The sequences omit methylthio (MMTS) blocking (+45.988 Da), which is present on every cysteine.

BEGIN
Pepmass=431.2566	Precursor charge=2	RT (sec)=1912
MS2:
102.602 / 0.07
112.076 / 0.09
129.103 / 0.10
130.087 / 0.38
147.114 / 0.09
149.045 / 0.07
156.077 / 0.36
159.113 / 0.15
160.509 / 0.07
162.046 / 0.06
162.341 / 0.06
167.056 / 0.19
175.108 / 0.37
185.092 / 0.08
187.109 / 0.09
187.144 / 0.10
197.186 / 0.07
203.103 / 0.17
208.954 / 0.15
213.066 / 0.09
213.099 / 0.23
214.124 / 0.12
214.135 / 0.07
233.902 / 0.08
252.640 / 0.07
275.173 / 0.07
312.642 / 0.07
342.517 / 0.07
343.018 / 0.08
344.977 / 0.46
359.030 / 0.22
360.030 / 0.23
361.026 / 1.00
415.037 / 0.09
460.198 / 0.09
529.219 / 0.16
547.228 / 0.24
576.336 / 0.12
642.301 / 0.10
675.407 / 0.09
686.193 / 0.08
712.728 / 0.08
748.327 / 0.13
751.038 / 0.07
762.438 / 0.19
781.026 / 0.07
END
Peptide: VSVTLSGAK
Chance of being right: 98%
Modified residues: none | Elemental formula: C37H68N10O13 | Theoretical neutral mass: 860.4967 Da | Precursor mass error: +2.2 ppm | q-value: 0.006 | Source protein: Pancreatic lipase-related protein 2 (Pnliprp2, P17892) | Position in protein: 374-382 | Taxon: Mus musculus | Measured neutral mass: 860.499 Da
Identified fragments: 147.114 = y1 | 275.173 = y3 | 576.336 = y6 | 675.407 = y7 | 762.438 = y8 | 187.109 = b2 | 129.103 = y1-H2O | 130.087 = y1-NH3 | 159.113 = a2

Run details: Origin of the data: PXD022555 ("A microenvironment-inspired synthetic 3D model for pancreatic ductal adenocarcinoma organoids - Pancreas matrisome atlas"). Taxon: Mus musculus. ECM proteins solubilised in urea/SDS, reduced (TCEP), alkylated (MMTS), deglycosylated (PNGaseF), S-Trap trypsin digestion, C18 desalting; nano-LC C18 70 min gradient, Q Exactive HF-X data-dependent MS2, label-free quantification, repeated injections. Experimental condition: strain: C57BL/6; material: pancreas; health: normal; extract: extracellular matrix proteins. Protease for the digest: trypsin. Recorded on Q Exactive HF-X.